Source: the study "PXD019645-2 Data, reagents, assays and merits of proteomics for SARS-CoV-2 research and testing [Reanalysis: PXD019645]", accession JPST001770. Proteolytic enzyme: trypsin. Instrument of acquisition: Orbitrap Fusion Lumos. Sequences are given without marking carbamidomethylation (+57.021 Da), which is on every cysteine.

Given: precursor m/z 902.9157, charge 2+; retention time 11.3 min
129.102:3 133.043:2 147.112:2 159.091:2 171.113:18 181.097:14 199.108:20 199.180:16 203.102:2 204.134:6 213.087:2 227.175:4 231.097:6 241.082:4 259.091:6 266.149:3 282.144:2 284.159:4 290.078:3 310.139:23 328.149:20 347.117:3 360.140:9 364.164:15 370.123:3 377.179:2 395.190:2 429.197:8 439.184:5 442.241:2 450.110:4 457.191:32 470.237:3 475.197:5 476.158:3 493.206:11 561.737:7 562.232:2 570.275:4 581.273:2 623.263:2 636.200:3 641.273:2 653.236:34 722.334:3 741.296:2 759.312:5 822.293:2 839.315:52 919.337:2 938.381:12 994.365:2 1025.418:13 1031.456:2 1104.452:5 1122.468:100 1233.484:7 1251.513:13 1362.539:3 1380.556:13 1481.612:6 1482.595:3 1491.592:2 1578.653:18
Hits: {"LLPTEEPSVWCECGK": "99%"}
Modifications: only the fixed ones
Elemental formula: C78H121N19O26S2
Calculated mass: 1803.8172 Da
Mass error: -0.2 ppm
Intensity explained: 90%
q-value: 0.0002
Measured neutral mass: 1803.817 Da
Assigned peaks:
y9 1122.468
y6 839.315
y5 653.236
int. PTEE 457.191
int. PTE-H2O 310.139
int. PTE 328.149
int. PT 199.108
int. PT-CO 171.113
y13 1578.653
a2 199.180
y3 364.164
int. PT-H2O 181.097
y10 1251.513
y11 1380.556
y8 1025.418
y7 938.381
y4 493.206
int. TEE 360.140
y9^2 561.737
int. TE 231.097
y2 204.134
y12 1481.612
int. EE 259.091
y9-H2O 1104.452
int. PSVWCE 759.312
y4-H2O 475.197
int. PSV 284.159
int. EE-H2O 241.082
b2 227.175
int. CEC 450.110
int. PSV-H2O 266.149
y11-H2O 1362.539
int. CE 290.078
y1-H2O 129.102
int. WCE 476.158
int. PSVW 470.237
int. WC 347.117
y1 147.112
int. TE-H2O 213.087
int. PTEEPS 641.273
immonium C(cam) 133.043
y6-NH3 822.293
immonium W 159.091
int. TE-CO 203.102